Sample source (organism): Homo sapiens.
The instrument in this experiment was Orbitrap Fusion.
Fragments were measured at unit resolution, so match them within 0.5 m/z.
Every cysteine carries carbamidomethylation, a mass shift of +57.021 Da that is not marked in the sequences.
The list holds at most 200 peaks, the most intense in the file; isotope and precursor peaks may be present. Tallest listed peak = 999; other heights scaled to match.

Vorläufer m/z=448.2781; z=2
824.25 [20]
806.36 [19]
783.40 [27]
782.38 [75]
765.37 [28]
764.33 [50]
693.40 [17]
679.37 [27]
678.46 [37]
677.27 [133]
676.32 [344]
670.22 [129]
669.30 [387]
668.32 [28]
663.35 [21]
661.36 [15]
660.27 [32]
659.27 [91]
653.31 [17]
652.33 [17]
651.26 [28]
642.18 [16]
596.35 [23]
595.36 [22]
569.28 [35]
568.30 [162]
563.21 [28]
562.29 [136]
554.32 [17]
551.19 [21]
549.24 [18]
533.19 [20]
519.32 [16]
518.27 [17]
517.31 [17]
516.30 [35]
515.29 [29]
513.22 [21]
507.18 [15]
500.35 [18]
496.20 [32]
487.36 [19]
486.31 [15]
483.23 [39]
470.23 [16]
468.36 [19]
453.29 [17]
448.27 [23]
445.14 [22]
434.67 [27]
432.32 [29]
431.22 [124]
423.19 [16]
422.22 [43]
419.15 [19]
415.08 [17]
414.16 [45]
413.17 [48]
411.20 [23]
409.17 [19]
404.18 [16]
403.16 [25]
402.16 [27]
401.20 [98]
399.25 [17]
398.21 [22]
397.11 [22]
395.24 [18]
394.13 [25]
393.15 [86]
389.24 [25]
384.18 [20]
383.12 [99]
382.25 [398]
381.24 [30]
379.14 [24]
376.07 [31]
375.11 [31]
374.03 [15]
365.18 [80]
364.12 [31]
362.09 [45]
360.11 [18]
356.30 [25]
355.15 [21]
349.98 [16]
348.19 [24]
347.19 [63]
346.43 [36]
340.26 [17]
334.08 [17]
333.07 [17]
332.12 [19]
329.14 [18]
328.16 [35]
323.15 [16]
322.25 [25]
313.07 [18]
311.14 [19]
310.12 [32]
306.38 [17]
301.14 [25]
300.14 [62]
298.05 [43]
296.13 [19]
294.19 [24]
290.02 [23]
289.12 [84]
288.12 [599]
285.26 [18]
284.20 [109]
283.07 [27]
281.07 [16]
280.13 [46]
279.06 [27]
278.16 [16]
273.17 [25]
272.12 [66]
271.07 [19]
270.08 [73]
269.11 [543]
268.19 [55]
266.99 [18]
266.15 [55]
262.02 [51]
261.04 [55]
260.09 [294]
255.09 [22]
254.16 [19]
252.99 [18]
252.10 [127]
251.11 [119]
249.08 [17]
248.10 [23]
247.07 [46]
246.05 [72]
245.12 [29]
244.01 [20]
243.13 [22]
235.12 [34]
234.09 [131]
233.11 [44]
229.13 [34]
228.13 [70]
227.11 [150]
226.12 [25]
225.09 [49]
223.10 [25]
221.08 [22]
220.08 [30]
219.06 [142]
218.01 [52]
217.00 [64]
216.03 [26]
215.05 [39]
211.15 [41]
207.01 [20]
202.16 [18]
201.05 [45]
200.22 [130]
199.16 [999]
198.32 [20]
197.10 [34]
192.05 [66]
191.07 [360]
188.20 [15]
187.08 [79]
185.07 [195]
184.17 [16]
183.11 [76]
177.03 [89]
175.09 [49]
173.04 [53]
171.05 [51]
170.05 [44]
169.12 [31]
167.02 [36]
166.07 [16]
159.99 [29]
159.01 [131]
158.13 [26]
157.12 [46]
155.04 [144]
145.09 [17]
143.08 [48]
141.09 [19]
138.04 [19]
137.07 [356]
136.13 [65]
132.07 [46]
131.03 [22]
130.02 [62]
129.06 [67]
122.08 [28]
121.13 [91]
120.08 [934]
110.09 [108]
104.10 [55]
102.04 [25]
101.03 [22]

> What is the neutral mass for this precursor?
894.542 Da, the result of (m/z minus 1.00728) times 2.

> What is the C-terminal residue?
Lysine [K].

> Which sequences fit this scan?
LITWLNK[Label:13C(6)15N(2)]
Certainty: near certain

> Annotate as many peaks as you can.
155.04 -> y1, 269.11 -> y2, 382.25 -> y3, 568.30 -> y4, 669.30 -> y5, 782.38 -> y6, 227.11 -> b2, 328.16 -> b3, 137.07 -> y1-H2O, 251.11 -> y2-H2O, 252.10 -> y2-NH3, 310.12 -> b3-H2O, 496.20 -> b4-H2O, 199.16 -> a2, 300.14 -> a3, 159.01 -> imm. W, 383.12 -> y3 isotope, 569.28 -> y4 isotope, 670.22 -> y5 isotope, 783.40 -> y6 isotope

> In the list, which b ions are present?
b2 and b3.

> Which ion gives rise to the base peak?
At m/z 199.16 the ion is a2, which denotes the first 2 residues (LI), charge 1+, minus CO.